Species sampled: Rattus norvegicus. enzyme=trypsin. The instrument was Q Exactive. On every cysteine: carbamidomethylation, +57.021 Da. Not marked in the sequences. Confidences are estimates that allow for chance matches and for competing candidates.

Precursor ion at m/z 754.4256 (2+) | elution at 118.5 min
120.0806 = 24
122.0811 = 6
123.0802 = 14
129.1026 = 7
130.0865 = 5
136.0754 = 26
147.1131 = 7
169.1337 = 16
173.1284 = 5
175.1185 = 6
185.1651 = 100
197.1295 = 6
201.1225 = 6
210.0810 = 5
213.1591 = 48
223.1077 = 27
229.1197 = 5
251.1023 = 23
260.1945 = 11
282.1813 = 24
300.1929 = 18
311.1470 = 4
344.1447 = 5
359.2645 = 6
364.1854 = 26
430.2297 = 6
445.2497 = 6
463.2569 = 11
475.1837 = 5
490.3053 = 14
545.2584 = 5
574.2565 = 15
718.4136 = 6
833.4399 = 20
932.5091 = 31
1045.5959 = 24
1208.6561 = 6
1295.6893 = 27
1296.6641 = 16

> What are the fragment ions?
ion	m/z
y1+	147.1131
y2+	260.1945
y3+	359.2645
y4+	490.3053
y6+	718.4136
y7+	833.4399
y8+	932.5091
y9+	1045.5959
y10+	1208.6561
y11+	1295.6893
b2+	213.1591
b3+	300.1929
b4+	463.2569
y1-H2O+	129.1026
y1-NH3+	130.0865
b3-H2O+	282.1813
b4-H2O+	445.2497
a2+	185.1651
internal IS-CO	173.1284
internal IS	201.1225
internal SY-CO	223.1077
internal DL	229.1197
internal SY	251.1023
internal DLD	344.1447
internal ISY	364.1854
internal DLDM	475.1837
Imm-Y	136.0754

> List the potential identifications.
VISYLVDLDMVLK
Match confidence: 0.99
Not ruled out: none

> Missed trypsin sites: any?
Zero.

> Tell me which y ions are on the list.
y1, y2, y3, y4, y6, y7, y8, y9, y10 and y11.

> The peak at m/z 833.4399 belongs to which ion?
m/z 833.4399, ion y7+, the last 7 residues (DLDMVLK), charge 1+.

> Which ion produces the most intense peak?
For m/z 185.1651, the assignment is a2+: the first 2 residues (VI), charge 1+, minus CO.